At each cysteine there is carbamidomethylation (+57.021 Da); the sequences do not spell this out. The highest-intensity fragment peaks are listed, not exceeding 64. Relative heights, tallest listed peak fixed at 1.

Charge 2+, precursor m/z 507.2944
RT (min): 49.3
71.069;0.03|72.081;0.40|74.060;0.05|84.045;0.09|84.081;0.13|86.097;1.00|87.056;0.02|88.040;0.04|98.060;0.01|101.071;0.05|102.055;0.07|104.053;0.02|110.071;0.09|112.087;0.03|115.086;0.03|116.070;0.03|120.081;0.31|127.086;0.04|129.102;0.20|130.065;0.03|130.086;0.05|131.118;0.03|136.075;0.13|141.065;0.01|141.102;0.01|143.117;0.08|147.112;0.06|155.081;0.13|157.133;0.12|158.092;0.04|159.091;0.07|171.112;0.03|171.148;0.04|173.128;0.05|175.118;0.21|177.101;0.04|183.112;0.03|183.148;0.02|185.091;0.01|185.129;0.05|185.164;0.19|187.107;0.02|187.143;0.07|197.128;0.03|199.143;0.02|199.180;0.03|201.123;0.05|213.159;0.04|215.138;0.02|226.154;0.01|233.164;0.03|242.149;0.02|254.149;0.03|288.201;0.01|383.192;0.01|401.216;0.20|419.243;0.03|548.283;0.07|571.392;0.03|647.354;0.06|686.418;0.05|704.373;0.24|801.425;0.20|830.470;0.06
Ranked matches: {"VLPGVEMLR": "99%"}
Molecular formula: C45H80N12O12S; Theoretical neutral mass: 1012.5739 Da; Mass error: +0.3 ppm; Bonds covered: 7 of 8; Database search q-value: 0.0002; Protein match: Aminopeptidase (PHATRDRAFT_29758, B7G824); Location: 563-571
Labelled peaks: imm(L/I) = 86.097, imm(V) = 72.081, y(6)+ = 704.373, y(1)+ = 175.118, y(7)++ = 401.216, y(7)+ = 801.425, a(2)+ = 185.164, internal PG = 155.081, imm(E-H2O) = 84.045, y(4)+ = 548.283, imm(E) = 102.055, y(5)+ = 647.354, internal PG-CO = 127.086, y(1)-NH3+ = 158.092, b(2)+ = 213.159, y(3)+ = 419.243, imm(R-NH3) = 112.087, internal PGV = 254.149, imm(M) = 104.053, y(2)+ = 288.201, internal PGVE = 383.192

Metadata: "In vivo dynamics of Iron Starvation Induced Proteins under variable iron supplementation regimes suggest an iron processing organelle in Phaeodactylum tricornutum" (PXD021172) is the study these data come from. The analysed material came from Phaeodactylum tricornutum. Conditions of this sample: material: cells. The proteins underwent trypsin digestion. Spectra from Q Exactive Plus.